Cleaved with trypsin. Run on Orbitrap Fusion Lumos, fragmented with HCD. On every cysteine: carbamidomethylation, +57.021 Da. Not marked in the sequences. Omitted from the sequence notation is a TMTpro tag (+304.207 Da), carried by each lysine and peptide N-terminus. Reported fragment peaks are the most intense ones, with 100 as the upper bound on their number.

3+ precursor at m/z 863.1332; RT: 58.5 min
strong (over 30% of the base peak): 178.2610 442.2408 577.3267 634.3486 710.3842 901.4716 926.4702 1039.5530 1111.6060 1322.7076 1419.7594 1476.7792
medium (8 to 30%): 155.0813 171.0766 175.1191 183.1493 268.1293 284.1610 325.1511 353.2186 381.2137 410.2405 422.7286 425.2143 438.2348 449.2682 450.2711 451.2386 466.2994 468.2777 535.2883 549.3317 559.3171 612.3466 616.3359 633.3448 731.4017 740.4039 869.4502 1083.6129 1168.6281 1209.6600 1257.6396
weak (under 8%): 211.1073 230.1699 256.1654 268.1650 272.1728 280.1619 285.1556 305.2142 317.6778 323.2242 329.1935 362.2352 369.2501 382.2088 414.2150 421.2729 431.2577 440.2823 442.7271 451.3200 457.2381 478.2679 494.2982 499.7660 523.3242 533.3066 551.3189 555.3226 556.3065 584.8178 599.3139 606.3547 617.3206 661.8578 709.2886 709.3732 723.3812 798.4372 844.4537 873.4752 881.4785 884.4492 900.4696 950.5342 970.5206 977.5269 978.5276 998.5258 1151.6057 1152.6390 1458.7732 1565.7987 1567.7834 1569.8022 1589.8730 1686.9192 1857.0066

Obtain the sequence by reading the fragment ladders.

The neutral mass is 2586.378 Da for the 3+ precursor at m/z 863.1332.

y series (read from the C-terminus; start 19.018, water plus a proton):
y1 175.1191: +156.1013 = R
y2 272.1728: +97.0537 = P
y3 329.1935: +57.0207 = G
y4 442.2408: +113.0473 = P(+15.99)
y5 555.3226: +113.0818 = L/I
y6 612.3466: +57.0240 = G
y7 740.4039: +128.0573 = Q
y8 869.4502: +129.0463 = E
y9 926.4702: +57.0200 = G
y10 1039.5530: +113.0828 = L/I
y11 1152.6390: +113.0860 = L/I
y12 1209.6600: +57.0210 = G
y13 1322.7076: +113.0476 = P(+15.99)
y14 1419.7594: +97.0518 = P
y15 1476.7792: +57.0198 = G
y16 1589.8730: +113.0938 = L/I
y17 1686.9192: +97.0462 = P
Gap from the last y ion to MH+: 900.47 = unidentified residues

Take a proton (1.007) as the start and read the b series from the N-terminus:
b1 362.2352: +361.2279 = G with the terminal +304.21
b2 449.2682: +87.0330 = S
b3 577.3267: +128.0585 = Q
b4 634.3486: +57.0219 = G
b5 731.4017: +97.0531 = P
b6 844.4537: +113.0520 = P(+15.99)
b7 901.4716: +57.0179 = G
b8 998.5258: +97.0542 = P
b9 1111.6060: +113.0802 = L/I
b10 1168.6281: +57.0221 = G

We match the spectrum to GSQGPP(+15.99)GPIGPP(+15.99)GLIGEQGIP(+15.99)GPR, calculated mass 2586.373 Da. The masses do not tell L from I, so that choice is not read from the ladders.

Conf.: probable
Explained peaks: 155.0813 internal GP | 171.0766 internal P(+15.99)G | 175.1191 y1 | 211.1073 internal PP(+15.99) | 268.1293 internal GPP(+15.99) | 268.1650 internal GPI | 272.1728 y2 | 284.1610 internal P(+15.99)GL | 305.2142 cleaved tag | 325.1511 internal GPP(+15.99)G | 329.1935 y3 | 362.2352 b1 | 381.2137 internal P(+15.99)GPI | 421.2729 a2 | 425.2143 y4-NH3 | 431.2577 b2-H2O | 438.2348 internal P(+15.99)GPIG | 442.2408 y4 | 449.2682 b2 | 478.2679 internal PP(+15.99)GPI | 494.2982 internal PP(+15.99)GLI | 535.2883 internal PP(+15.99)GPIG | 549.3317 a3 | 551.3189 internal PP(+15.99)GLIG | 555.3226 y5 | 559.3171 b3-H2O | 577.3267 b3 | 606.3547 a4 | 612.3466 y6 | 616.3359 b4-H2O | 617.3206 b4-NH3 | 634.3486 b4 | 661.8578 y13^2 | 710.3842 y14^2 | 723.3812 y7-NH3 | 731.4017 b5 | 740.4039 y7 | 844.4537 b6 | 869.4502 y8 | 873.4752 a7 | 884.4492 b7-NH3 | 901.4716 b7 | 926.4702 y9 | 977.5269 y20^2 | 998.5258 b8 | 1039.5530 y10 | 1083.6129 a9 | 1111.6060 b9 | 1151.6057 b10-NH3 | 1152.6390 y11 | 1168.6281 b10 | 1209.6600 y12 | 1322.7076 y13 | 1419.7594 y14 | 1458.7732 y15-H2O | 1476.7792 y15 | 1589.8730 y16 | 1686.9192 y17